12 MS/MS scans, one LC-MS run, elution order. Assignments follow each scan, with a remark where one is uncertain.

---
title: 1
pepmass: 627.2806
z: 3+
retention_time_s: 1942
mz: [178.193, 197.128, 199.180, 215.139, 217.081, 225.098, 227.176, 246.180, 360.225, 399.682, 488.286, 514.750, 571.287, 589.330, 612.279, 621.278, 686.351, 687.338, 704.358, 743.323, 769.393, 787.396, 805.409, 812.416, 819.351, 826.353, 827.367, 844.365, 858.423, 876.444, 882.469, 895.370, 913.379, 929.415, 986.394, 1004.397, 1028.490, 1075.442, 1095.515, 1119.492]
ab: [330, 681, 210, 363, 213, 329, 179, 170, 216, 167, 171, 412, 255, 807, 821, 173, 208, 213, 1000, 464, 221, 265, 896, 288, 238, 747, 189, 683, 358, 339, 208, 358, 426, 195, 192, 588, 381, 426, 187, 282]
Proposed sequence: EIYS[Dehydrated]HMTC[Carbamidomethyl]ATDTQNVK, 55% / EIYSHMT[Dehydrated]C[Carbamidomethyl]ATDTQNVK, 25% / E[Dehydrated]IYSHMTC[Carbamidomethyl]ATDTQNVK, 5%
The peaks do not settle the modification site.
Annotated peaks (first sequence): 246.180 = y2 | 360.225 = y3 | 488.286 = y4 | 589.330 = y5 | 704.358 = y6 | 805.409 = y7 | 876.444 = y8 | 819.351 = y14(2+) | 612.279 = b5 | 743.323 = b6 | 844.365 = b7 | 1004.397 = b8 | 1075.442 = b9 | 686.351 = y6-H2O | 687.338 = y6-NH3 | 787.396 = y7-H2O | 858.423 = y8-H2O | 826.353 = b7-H2O | 986.394 = b8-H2O | 215.139 = a2 | 621.278 = precursor-H2O(3+) | 217.081 = int(TD)

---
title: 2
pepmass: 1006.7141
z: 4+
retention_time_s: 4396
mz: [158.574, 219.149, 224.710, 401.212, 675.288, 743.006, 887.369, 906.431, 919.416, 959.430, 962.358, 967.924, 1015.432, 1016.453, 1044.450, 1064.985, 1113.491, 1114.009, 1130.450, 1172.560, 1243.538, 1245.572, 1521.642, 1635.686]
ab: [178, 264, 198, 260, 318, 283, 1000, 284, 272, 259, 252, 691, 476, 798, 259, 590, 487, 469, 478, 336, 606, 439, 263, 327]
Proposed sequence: APSQSESEPEKAPLC[Carbamidomethyl]SVPPPPPSAFAEMGSDHTQSSASK selected as M+1, 60%
Annotated peaks: 919.416 = y18(2+) | 967.924 = y19(2+) | 1016.453 = y20(2+) | 1064.985 = y21(2+) | 1113.491 = y22(2+) | 1635.686 = y16-H2O | 959.430 = y19-NH3(2+)

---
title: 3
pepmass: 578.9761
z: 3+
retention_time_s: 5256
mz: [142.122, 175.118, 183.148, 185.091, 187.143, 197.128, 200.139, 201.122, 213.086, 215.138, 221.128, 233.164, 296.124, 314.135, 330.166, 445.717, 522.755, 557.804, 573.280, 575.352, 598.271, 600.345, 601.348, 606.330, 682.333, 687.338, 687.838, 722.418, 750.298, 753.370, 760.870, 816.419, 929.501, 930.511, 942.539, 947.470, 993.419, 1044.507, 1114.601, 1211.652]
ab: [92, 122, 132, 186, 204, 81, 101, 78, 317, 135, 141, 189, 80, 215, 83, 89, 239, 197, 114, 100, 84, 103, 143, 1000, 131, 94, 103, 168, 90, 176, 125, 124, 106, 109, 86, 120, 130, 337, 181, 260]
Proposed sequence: PDTPIPPASHFSLSLR, 90%
From protein: Inositol polyphosphate 5-phosphatase K (INPP5K, Q9BT40) | Residues: 283-298
Annotated peaks: 175.118 = y1 | 575.352 = y5 | 722.418 = y6 | 1114.601 = y10 | 557.804 = y10(2+) | 1211.652 = y11 | 606.330 = y11(2+) | 213.086 = b2 | 314.135 = b3 | 296.124 = b3-H2O | 185.091 = a2 | 201.122 = int(SL)

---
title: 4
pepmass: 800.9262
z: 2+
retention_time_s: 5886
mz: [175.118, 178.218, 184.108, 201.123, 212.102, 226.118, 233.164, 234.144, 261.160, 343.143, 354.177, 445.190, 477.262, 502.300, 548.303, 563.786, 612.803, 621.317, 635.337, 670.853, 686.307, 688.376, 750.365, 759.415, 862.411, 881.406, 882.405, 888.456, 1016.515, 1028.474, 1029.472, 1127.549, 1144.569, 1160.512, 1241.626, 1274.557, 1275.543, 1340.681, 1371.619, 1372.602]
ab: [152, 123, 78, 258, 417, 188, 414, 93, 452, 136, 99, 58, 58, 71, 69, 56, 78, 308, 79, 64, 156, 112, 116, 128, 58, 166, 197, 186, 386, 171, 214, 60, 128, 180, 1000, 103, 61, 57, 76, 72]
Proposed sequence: LFVPQQEAWVVER, 99%
From protein: Stomatin-like protein 2, mitochondrial (STOML2, Q9UJZ1) | Residues: 39-51
Annotated peaks: 175.118 = y1 | 502.300 = y4 | 688.376 = y5 | 759.415 = y6 | 888.456 = y7 | 1016.515 = y8 | 1144.569 = y9 | 1241.626 = y10 | 621.317 = y10(2+) | 670.853 = y11(2+) | 261.160 = b2 | 1127.549 = y9-NH3 | 563.786 = y9-H2O(2+) | 612.803 = y10-NH3(2+) | 233.164 = a2 | 226.118 = int(PQ) | 354.177 = int(PQQ)

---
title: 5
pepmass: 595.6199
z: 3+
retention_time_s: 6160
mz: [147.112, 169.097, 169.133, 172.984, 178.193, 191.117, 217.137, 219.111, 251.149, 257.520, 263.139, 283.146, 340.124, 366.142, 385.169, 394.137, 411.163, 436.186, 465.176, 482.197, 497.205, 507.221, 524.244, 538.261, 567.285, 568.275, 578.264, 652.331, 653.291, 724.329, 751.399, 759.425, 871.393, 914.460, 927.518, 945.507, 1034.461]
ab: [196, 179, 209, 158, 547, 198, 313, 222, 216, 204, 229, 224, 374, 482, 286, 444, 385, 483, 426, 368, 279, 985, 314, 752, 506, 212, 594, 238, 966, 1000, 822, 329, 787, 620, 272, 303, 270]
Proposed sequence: none found

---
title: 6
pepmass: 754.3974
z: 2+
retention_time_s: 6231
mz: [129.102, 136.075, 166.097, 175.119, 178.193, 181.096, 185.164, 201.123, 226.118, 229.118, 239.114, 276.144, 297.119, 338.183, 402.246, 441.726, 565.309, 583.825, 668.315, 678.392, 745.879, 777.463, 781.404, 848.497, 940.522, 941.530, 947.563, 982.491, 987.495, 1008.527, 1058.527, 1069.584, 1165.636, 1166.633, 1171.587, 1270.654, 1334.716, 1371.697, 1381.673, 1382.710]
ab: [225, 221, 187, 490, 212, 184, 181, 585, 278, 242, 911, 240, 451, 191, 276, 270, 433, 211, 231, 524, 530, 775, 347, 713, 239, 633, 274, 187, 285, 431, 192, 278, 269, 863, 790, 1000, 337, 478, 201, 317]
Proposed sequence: DLNPQYYLLVNR, 85%
From protein: KIF-binding protein (KIFBP, Q96EK5) | Residues: 460-471
Annotated peaks: 175.119 = y1 | 777.463 = y6 | 940.522 = y7 | 1165.636 = y9 | 229.118 = b2 | 201.123 = a2 | 745.879 = precursor-NH3(2+) | 136.075 = immonium Y

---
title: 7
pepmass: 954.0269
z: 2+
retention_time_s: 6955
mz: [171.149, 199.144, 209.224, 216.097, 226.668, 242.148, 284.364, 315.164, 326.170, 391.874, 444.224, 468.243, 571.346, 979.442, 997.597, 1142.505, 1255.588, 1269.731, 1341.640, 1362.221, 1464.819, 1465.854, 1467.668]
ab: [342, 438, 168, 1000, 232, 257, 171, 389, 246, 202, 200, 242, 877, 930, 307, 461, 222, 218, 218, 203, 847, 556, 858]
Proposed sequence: SQVQPVDGVVLVDPDLVK, 85%
From protein: S-arrestin (SAG, P10523) | Residues: 40-57
Annotated peaks: 571.346 = y5 | 997.597 = y9 | 1464.819 = y14 | 216.097 = b2 | 315.164 = b3 | 326.170 = int(PDL) | 468.243 = int(PVDGV)

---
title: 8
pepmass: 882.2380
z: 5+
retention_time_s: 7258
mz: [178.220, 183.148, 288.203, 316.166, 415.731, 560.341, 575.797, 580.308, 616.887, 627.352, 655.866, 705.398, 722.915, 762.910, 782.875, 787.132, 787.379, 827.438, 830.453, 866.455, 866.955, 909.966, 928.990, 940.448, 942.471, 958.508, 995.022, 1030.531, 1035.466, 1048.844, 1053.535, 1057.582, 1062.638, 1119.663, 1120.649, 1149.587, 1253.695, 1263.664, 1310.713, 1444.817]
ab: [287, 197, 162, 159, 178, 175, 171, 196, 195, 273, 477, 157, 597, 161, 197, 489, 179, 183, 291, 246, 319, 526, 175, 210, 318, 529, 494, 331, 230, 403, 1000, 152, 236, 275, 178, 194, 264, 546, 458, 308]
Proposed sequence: no confident match

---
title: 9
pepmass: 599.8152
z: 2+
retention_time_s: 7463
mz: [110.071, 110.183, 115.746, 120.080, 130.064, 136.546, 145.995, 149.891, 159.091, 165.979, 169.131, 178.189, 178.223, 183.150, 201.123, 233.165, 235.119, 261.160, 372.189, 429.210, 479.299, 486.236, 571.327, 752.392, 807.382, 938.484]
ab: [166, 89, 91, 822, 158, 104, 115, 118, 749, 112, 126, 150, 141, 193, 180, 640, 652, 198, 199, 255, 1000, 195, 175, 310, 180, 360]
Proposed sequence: LFWTGDPHLI, 70%
Annotated peaks: 479.299 = y4 | 752.392 = y7 | 938.484 = y8 | 261.160 = b2 | 233.165 = a2 | 235.119 = int(PH) | 110.071 = immonium H | 120.080 = immonium F | 159.091 = immonium W

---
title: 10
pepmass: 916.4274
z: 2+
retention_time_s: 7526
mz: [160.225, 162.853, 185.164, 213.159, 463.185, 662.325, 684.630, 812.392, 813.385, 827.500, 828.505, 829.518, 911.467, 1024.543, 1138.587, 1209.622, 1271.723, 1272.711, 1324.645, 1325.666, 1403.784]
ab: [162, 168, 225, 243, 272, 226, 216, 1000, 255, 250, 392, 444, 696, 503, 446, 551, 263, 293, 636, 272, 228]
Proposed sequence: ESYQDANLVFE[Methyl]EFAR, 15% / ESYQDANLVFEE[Methyl]FAR, 15% / ESYQDANLVFEEFAR[Methyl], 5%
The peaks do not settle the modification site.
Annotated peaks (first sequence): 812.392 = y6 | 911.467 = y7 | 1024.543 = y8 | 1138.587 = y9 | 1209.622 = y10 | 1324.645 = y11 | 185.164 = int(LV-CO) | 213.159 = int(LV)

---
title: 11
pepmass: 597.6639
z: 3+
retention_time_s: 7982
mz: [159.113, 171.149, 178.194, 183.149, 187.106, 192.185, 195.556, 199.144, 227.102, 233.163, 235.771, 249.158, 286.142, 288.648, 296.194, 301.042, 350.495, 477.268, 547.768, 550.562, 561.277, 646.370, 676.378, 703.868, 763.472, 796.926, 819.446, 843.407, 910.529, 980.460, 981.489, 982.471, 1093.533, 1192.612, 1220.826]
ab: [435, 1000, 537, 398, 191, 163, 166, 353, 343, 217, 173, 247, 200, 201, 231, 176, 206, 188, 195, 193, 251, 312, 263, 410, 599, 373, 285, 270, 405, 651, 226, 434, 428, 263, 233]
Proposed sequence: VVSVLTVLHQDWLN[Ammonia-loss]GK, 25% / VVSVLTVLHQ[Ammonia-loss]DWLNGK, 15%
The peaks do not settle the modification site.
Annotated peaks (first sequence): 843.407 = y7 | 980.460 = y8 | 1192.612 = y10 | 796.926 = y14(2+) | 199.144 = b2 | 187.106 = y2-NH3 | 171.149 = a2

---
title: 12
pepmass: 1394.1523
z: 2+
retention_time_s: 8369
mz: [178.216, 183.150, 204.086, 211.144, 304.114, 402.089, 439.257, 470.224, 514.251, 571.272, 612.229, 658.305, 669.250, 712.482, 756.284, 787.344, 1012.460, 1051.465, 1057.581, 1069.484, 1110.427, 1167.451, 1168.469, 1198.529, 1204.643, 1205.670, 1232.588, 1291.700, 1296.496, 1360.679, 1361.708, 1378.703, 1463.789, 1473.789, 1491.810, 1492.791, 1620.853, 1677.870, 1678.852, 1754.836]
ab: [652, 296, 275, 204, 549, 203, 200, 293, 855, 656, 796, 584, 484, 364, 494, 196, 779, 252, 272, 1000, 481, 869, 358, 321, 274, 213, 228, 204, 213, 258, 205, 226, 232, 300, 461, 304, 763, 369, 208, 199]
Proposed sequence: FLKPLIDTEFSSIEGPGAESGPIDS[Phospho]T, 50% / FLKPLIDTEFSSIEGPGAESGPIDST[Phospho], 45%
The peaks do not settle the modification site.
From protein: Cyclic nucleotide-gated channel alpha-1 (CNGA1, P29973) | Residues: 661-686
Annotated peaks (first sequence): 402.089 = y3 | 612.229 = y5 | 669.250 = y6 | 756.284 = y7 | 1110.427 = y11 | 1167.451 = y12 | 1296.496 = y13 | 712.482 = b6 | 1057.581 = b9 | 1204.643 = b10 | 1291.700 = b11 | 1378.703 = b12 | 1491.810 = b13 | 1620.853 = b14 | 1677.870 = b15 | 304.114 = y3-H3PO4 | 514.251 = y5-H3PO4 | 571.272 = y6-H3PO4 | 658.305 = y7-H3PO4 | 787.344 = y8-H3PO4 | 1012.460 = y11-H3PO4 | 1069.484 = y12-H3PO4 | 1198.529 = y13-H3PO4 | 1361.708 = b12-NH3 | 1473.789 = b13-H2O | 183.150 = int(PL-CO) | 211.144 = int(PL) | 439.257 = int(PLID)

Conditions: The sample originates from Homo sapiens. Experimental condition: material: retinal pigment epithelium, organelle-enriched fraction; clinical group: no AMD (Minnesota Grading System stage 1). Protein cleavage by trypsin. Analysis was carried out on Orbitrap Fusion Lumos.